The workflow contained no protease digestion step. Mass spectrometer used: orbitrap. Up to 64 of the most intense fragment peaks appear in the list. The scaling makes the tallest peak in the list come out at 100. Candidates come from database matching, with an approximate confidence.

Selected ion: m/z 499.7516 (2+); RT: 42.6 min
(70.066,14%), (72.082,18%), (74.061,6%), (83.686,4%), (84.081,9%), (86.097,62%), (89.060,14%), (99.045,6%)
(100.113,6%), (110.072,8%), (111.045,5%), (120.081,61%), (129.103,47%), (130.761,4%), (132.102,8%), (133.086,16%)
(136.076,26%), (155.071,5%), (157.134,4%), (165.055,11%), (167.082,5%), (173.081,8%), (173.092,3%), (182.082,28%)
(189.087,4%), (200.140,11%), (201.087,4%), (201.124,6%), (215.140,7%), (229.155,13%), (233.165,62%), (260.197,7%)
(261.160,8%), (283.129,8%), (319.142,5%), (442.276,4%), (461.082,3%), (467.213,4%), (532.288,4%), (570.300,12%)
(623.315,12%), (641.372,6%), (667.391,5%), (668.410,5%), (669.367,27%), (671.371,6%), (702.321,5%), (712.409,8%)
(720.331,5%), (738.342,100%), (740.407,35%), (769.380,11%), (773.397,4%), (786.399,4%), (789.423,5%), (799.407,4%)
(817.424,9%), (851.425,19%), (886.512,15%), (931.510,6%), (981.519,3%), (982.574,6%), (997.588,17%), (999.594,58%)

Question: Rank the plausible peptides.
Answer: FIDRPSTY
Match confidence: 0.99

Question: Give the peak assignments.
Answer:
* 70.066 = imm(P)
* 74.061 = imm(T)
* 86.097 = imm(L/I)
* 120.081 = imm(F)
* 136.076 = imm(Y)
* 182.082 = y1
* 189.087 = int. ST
* 233.165 = a2
* 261.160 = b2
* 283.129 = y2
* 467.213 = y4
* 532.288 = b4
* 623.315 = y5
* 720.331 = y6-H2O
* 738.342 = y6
* 789.423 = a7
* 799.407 = b7-H2O
* 817.424 = b7
* 851.425 = y7

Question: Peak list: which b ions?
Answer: b2, b4 and b7.

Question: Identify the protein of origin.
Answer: BTB/POZ domain-containing protein KCTD14 (KCTD14, Q9BQ13), residues 78 to 85.

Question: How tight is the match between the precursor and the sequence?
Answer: Using the theoretical m/z of 499.7507, one obtains an error of +1.8 ppm.